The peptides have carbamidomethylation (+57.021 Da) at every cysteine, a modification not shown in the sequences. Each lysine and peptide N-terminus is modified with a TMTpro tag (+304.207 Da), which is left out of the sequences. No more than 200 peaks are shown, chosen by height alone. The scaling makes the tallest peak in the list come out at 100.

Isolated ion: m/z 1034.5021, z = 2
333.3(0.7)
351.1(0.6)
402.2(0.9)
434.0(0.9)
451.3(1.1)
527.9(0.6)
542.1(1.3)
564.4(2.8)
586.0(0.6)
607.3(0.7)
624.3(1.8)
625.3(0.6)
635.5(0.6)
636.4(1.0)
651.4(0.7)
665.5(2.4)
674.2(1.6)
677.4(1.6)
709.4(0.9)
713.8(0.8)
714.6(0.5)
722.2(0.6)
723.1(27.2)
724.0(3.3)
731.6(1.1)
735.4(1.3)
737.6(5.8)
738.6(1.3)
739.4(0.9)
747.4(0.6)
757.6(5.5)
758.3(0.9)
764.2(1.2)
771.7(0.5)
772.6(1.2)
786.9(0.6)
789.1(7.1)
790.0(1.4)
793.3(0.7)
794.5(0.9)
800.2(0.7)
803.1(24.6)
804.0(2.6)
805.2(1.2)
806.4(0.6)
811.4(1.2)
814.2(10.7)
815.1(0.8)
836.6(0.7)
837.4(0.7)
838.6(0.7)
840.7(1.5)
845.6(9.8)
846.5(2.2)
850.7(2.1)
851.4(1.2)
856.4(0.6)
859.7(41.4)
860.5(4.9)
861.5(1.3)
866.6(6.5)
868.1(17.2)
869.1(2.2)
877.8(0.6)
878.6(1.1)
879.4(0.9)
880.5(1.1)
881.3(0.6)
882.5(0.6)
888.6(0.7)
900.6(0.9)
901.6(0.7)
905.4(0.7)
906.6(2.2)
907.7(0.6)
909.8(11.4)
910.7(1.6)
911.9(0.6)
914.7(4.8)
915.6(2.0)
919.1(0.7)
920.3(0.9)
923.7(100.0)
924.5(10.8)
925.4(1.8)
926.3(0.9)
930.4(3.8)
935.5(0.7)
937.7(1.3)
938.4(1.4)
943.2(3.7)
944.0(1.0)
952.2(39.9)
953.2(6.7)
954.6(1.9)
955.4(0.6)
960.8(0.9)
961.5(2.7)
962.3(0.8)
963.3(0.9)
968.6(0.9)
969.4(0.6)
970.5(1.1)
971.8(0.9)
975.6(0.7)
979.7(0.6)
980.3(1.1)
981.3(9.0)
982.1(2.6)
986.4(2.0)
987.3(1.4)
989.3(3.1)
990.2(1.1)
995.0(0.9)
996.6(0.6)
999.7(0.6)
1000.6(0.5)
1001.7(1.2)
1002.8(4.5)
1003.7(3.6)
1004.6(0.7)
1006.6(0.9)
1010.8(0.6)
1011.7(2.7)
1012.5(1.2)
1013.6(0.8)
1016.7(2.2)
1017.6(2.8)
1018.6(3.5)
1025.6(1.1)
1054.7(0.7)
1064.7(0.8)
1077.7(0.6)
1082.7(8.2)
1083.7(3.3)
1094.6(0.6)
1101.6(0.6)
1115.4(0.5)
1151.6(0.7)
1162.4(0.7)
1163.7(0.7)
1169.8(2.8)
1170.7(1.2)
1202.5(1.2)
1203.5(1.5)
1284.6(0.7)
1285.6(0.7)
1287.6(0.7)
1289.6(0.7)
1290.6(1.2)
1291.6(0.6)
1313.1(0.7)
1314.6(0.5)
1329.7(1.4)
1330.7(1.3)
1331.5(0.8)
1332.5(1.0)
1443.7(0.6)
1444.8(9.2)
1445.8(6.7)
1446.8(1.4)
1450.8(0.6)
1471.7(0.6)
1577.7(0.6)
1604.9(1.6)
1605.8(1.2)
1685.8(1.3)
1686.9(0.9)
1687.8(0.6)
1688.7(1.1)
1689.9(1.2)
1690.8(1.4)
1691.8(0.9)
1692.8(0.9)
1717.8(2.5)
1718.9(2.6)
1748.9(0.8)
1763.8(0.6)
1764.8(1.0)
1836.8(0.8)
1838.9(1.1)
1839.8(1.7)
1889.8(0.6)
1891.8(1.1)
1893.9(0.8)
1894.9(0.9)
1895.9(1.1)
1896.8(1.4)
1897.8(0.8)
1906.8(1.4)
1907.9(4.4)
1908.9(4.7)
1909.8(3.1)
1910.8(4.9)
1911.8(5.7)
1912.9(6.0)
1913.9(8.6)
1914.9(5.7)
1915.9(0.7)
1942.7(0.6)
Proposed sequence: KESESCDCLQGF, 99%
Modifications: only the fixed ones; Calculated monoisotopic mass: 2066.9898 Da; Precursor error: -0.1 ppm; Share of listed intensity explained: 46%; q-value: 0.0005; Neutral mass: 2066.990 Da; Termini: one end was not made by the enzyme; Order taken from the database: S3-E4
Assigned peaks: 665.5 (b6 2+), 723.1 (b7 2+), 737.6 (b1), 738.6 (b1 isotope), 803.1 (b8 2+), 859.7 (b9 2+), 866.6 (b2), 923.7 (b10 2+), 952.2 (b11 2+), 1082.7 (b4), 1083.7 (b4 isotope), 1169.8 (b5), 1170.7 (b5 isotope), 1444.8 (b7), 1445.8 (b7 isotope), 1717.8 (b9), 1718.9 (b9 isotope)

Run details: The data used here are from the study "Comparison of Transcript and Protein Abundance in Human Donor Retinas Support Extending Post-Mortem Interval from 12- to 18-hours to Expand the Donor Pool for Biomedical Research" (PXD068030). Species: Homo sapiens. Sample conditions: material: retina (macular punch inferior to fovea); mixed in multiplex: post-mortem interval 12 h and 18 h, 7 donors; fraction: high pH fraction 21% acetonitrile. Peptides were generated by digestion with trypsin. Tandem mass spectra were obtained on Orbitrap Eclipse by means of CID fragmentation. Low-resolution MS/MS; allow 0.5 m/z on fragment masses.